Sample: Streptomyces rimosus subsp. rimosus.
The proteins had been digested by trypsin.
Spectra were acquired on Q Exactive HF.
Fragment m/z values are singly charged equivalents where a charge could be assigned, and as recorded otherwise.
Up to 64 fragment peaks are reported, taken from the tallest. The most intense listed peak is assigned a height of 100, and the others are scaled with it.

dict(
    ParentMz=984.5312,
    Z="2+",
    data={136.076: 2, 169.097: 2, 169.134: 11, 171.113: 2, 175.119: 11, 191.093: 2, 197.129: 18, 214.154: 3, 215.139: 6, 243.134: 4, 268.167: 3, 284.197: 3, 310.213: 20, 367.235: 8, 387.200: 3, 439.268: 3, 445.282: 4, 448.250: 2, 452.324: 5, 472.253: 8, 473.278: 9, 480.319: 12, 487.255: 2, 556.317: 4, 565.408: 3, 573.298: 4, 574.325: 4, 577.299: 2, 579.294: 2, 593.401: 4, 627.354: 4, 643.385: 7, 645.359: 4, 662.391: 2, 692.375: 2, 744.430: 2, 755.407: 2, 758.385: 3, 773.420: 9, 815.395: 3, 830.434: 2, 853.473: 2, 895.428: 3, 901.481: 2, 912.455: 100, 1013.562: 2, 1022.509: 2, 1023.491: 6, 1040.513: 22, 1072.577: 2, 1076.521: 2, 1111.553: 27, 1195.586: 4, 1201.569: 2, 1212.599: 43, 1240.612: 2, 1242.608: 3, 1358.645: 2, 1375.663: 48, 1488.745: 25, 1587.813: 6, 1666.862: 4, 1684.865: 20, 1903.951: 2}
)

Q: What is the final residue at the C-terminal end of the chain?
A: It is arginine (R).

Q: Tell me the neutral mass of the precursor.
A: 1967.048 Da, which is the difference m/z − 1.00728 multiplied by 2.

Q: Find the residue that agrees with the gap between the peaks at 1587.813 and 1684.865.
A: Observed 97.052, residue mass 97.053, matched to proline (P).

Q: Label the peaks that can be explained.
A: 136.076 is immonium Y, 169.097 is internal PA, 169.134 is internal PV-CO, 171.113 is b2, 175.119 is y1, 197.129 is internal PV, 268.167 is internal GIP, 284.197 is b3, 310.213 is internal IPV, 367.235 is internal GIPV, 452.324 is a5, 472.253 is y4, 473.278 is internal PVLY, 480.319 is b5, 565.408 is a6, 573.298 is y5, 574.325 is internal PVLYT, 593.401 is b6, 645.359 is internal PVLYTA, 758.385 is y7, 815.395 is y8, 895.428 is y9-NH3, 912.455 is y9, 1022.509 is y10-H2O, 1023.491 is y10-NH3, 1040.513 is y10, 1111.553 is y11, 1212.599 is y12, 1358.645 is y13-NH3, 1375.663 is y13, 1488.745 is y14, 1587.813 is y15, 1666.862 is y16-H2O, 1684.865 is y16

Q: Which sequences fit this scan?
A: LGIPVLYTAQPGGQTPAER
Assignment confidence: 0.99

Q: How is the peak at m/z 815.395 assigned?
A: mz=815.395; ion=y8; description=the last 8 residues (GGQTPAER), charge 1+

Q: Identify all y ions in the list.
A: y1, y4, y5, y7, y8, y9, y10, y11, y12, y13, y14, y15 and y16.